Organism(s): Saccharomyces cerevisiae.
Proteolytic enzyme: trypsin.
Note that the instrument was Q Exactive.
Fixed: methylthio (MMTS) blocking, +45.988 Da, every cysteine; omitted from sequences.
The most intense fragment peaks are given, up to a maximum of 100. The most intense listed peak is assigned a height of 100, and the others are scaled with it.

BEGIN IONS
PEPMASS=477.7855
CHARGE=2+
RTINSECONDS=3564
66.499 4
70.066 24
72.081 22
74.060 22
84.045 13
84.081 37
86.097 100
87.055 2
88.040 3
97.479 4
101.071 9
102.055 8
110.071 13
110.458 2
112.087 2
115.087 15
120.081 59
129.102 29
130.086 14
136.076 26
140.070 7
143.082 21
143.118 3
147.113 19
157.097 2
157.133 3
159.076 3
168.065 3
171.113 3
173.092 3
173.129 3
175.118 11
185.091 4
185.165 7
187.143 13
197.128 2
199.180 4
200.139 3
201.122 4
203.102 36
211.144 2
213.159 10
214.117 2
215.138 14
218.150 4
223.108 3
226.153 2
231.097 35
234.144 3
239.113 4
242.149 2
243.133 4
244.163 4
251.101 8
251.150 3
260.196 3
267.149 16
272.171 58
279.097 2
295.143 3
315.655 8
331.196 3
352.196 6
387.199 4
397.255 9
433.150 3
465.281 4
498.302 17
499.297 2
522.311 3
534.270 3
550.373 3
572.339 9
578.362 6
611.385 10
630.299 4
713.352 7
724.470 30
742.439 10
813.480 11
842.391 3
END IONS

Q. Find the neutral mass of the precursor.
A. With 1.00728 as the proton mass, (m/z − 1.00728) × 2 = 953.556 Da.

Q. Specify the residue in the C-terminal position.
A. Lysine, written K.

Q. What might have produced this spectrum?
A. TELITHLK, probability 0.99

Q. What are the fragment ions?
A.
74.06	a1
84.05	immonium E-H2O
84.08	immonium K-NH3
86.10	immonium L/I
102.06	immonium E
110.07	immonium H
129.10	y1-H2O
130.09	y1-NH3
147.11	y1
203.10	a2
231.10	b2
260.20	y2
352.20	int(ITH)
397.26	y3
465.28	int(LITH)
498.30	y4
611.39	y5
724.47	y6